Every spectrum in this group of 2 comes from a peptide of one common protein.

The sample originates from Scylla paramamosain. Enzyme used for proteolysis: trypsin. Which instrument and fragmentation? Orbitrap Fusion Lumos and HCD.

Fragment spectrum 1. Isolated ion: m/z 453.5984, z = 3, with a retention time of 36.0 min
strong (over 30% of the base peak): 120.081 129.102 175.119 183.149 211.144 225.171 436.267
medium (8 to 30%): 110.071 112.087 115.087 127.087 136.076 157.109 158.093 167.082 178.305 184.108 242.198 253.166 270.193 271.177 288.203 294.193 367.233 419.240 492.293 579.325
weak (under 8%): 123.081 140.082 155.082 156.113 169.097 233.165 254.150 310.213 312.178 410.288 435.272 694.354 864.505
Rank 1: LKPLVNDSGFIR
Est. probability: 98%
Assignments: 112.087 [imm R-NH3], 120.081 [imm F], 157.109 [y1-H2O], 158.093 [y1-NH3], 175.119 [y1], 270.193 [y2-H2O], 271.177 [y2-NH3], 288.203 [y2], 310.213 [internal PLV], 435.272 [y3], 492.293 [y4], 579.325 [y5], 694.354 [y6]

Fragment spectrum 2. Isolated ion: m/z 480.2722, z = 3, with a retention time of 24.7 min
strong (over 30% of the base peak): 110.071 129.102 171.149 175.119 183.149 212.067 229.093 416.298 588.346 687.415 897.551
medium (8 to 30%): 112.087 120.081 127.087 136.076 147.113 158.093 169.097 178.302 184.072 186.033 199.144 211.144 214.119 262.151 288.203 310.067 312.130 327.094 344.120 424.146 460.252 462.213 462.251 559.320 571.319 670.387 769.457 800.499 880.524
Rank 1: VVNNDPIVGDRLK
Est. probability: 99%
Assignments: 112.087 [imm R-NH3], 129.102 [y1-H2O], 147.113 [y1], 171.149 [a2], 183.149 [internal PI-CO], 199.144 [b2], 211.144 [internal PI], 214.119 [internal VN], 229.093 [internal NN], 344.120 [internal NND], 416.298 [y3], 571.319 [y5-NH3], 588.346 [y5], 670.387 [y6-NH3], 687.415 [y6], 800.499 [y7], 880.524 [y8-NH3], 897.551 [y8]

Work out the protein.
Alpha-1,4 glucan phosphorylase (O3P69_009645, A0AAW0SUC6).

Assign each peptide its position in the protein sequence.
LKPLVNDSGFIR (522-533), VVNNDPIVGDRLK (630-642).

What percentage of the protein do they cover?
3% coverage, from 25 of 849 residues.